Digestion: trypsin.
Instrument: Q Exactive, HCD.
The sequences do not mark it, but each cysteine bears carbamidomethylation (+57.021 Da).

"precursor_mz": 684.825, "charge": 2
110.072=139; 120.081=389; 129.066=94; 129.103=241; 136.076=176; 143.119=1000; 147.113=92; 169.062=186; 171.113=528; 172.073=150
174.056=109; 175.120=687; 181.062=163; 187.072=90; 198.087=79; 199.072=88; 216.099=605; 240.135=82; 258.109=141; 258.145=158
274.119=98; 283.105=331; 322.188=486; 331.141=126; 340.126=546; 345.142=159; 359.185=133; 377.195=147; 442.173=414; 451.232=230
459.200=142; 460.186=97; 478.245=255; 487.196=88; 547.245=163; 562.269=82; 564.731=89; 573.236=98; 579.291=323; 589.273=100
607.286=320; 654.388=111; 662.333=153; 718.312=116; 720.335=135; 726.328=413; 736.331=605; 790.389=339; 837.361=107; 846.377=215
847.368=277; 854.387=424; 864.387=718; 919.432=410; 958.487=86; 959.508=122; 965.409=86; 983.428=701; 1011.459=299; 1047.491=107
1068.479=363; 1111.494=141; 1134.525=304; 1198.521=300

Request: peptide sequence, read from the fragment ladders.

Neutral mass 1367.635 Da (precursor m/z 684.825, 2+).

y ions, from the C-terminus, starting at water plus a proton (19.018):
y1 175.120: +156.102 = R
y2 322.188: +147.068 = F
y3 451.232: +129.044 = E
y4 579.291: +128.059 = Q
y5 726.328: +147.037 = M(+15.99)
y6 854.387: +128.059 = Q
y7 983.428: +129.041 = E
y8 1111.494: +128.066 = Q
y9 1198.521: +87.027 = S
Taking the last y ion from MH+ leaves 170.12 = a gap that fits A + V, or G + L/I (order open)

b series (read from the N-terminus; start 1.007, a proton):
b2 171.113: +170.106 = a gap that fits A + V, or G + L/I (order open)
b3 258.145: +87.032 = S

These singly charged ions give only part of the sequence: (170.106 Da)SQEQM[+15.9949]QEFR.

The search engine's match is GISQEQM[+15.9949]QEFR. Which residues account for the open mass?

170.106 Da is GI, whose residues add up to 170.106.
Total: 1367.614 Da calculated, 1367.635 Da from the precursor.

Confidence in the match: 90%
Explained peaks: 120.08 Imm-F | 143.12 a2+ | 171.11 b2+ | 175.12 y1+ | 240.14 b3-H2O+ | 258.15 b3+ | 322.19 y2+ | 345.14 int. SQE | 451.23 y3+ | 547.25 y8-H2O++ | 562.27 y4-NH3+ | 579.29 y4+ | 662.33 y5-CH4SO+ | 726.33 y5+ | 790.39 y6-CH4SO+ | 837.36 y6-NH3+ | 854.39 y6+ | 919.43 y7-CH4SO+ | 983.43 y7+ | 1047.49 y8-CH4SO+ | 1111.49 y8+ | 1134.53 y9-CH4SO+ | 1198.52 y9+